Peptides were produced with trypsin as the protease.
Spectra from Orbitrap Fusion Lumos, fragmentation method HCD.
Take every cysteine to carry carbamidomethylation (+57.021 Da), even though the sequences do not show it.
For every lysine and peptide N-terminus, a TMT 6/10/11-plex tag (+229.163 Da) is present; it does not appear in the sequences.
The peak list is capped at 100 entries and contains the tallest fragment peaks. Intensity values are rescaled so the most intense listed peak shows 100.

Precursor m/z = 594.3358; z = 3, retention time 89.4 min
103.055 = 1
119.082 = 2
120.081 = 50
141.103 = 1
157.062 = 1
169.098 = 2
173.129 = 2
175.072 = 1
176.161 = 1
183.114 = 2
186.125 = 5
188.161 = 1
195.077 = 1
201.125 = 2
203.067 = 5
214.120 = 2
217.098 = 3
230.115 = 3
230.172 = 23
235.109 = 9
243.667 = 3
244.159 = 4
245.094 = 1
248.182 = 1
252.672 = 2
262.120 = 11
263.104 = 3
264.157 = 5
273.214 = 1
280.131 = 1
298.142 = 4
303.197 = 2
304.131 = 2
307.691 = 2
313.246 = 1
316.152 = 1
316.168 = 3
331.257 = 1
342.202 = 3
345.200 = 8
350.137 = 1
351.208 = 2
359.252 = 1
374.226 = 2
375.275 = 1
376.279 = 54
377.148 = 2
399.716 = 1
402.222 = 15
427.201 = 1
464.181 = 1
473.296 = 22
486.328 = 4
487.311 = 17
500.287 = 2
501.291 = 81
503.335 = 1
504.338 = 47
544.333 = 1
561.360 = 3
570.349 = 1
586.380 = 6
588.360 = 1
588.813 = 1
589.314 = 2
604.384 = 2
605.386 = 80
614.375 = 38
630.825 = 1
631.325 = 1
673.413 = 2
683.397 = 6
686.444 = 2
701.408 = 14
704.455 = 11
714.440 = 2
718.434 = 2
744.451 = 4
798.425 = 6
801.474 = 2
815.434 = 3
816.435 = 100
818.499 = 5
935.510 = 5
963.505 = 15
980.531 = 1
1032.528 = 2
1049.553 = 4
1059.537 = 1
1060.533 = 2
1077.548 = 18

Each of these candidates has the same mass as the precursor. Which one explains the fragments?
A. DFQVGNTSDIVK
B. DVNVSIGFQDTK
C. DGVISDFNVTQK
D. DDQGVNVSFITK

C
The b and y ions that match come to 2 for A, 2 for B, 15 for C and 2 for D.

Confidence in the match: very strong
Fragment assignments:
* 816.435 = b6
* 501.291 = b3
* 605.386 = y3
* 376.279 = y1
* 120.081 = imm(F)
* 504.338 = y2
* 614.375 = b4
* 230.172 = intact tag
* 473.296 = a3
* 1077.548 = b8
* 487.311 = y2-NH3
* 402.222 = b2
* 963.505 = b7
* 701.408 = b5
* 704.455 = y4
* 262.120 = int FN
* 235.109 = int DF-CO
* 345.200 = b1
* 586.380 = a4
* 798.425 = b6-H2O
* 683.397 = b5-H2O
* 186.125 = int NV-CO
* 935.510 = a7
* 203.067 = int SD
* 818.499 = y5
* 244.159 = y2-NH3²⁺
* 1049.553 = a8
* 486.328 = y2-H2O
* 298.142 = int ISD-H2O
* 263.104 = int DF
* 230.115 = int TQ
* 201.125 = int IS
* 673.413 = a5
* 801.474 = y5-NH3
* 214.120 = int NV
* 303.197 = y3²⁺
* 173.129 = int IS-CO
* 686.444 = y4-H2O
* 377.148 = int DFN
* 374.226 = a2
* 183.114 = int IS-H2O
* 1060.533 = b8-H2O 13C
* 252.672 = y2²⁺
* 316.152 = int ISD
* 588.360 = y3-NH3
* 464.181 = int SDFN
* 1059.537 = b8-H2O
* 359.252 = y1-NH3
* 350.137 = int SDF
* 175.072 = int SD-CO